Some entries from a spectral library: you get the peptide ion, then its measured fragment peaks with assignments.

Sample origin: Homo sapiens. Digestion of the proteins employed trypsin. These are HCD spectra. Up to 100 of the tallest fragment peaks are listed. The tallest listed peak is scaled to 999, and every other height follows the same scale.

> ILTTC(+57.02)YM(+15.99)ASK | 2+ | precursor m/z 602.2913
	101.072	34
	110.072	215
	112.088	27
	116.247	22
	120.146	19
	129.099	22
	129.103	335 "y1-H2O"
	130.050	22
	130.087	96 "y1-NH3"
	130.812	24
	133.043	99 "imm. C(cam)"
	136.076	102 "imm. Y"
	136.623	21
	147.113	178 "y1"
	148.164	22
	157.098	34
	175.108	88 "TT-CO internal"
	175.119	86
	185.092	53 "TT-H2O internal"
	185.165	29
	187.144	35 "LT-CO internal"
	187.497	24
	199.181	999 "a2"
	201.124	25
	203.103	39 "TT internal"
	215.139	143 "LT internal"
	216.097	31
	216.135	25 "y2-H2O"
	221.903	126
	221.917	143
	226.119	27
	227.176	425 "b2"
	234.145	94 "y2"
	242.150	26
	243.134	220
	260.197	197
	279.451	22
	282.234	20
	289.164	26
	305.181	98 "y3"
	310.214	27 "b3-H2O"
	324.192	24
	328.224	29 "b3"
	342.203	178
	359.265	33
	388.158	26 "y6++"
	388.221	39 "y4-CH4SO"
	411.260	23 "b4-H2O"
	452.219	36 "y4"
	471.197	34
	487.181	23
	536.745	32 "y9-H2O++"
	550.740	32
	551.285	26 "y5-CH4SO"
	583.383	37
	593.286	81 "parent-H2O++"
	615.281	129 "y5"
	617.489	26
	711.312	140 "y6-CH4SO"
	775.312	265 "y6"
	812.363	217 "y7-CH4SO"
	876.361	310 "y7"
	895.396	28
	913.409	558 "y8-CH4SO"
	931.682	23
	977.408	670 "y8"
	987.390	52
	1026.500	42 "y9-CH4SO"
	1090.489	101 "y9"
Match probability: 99%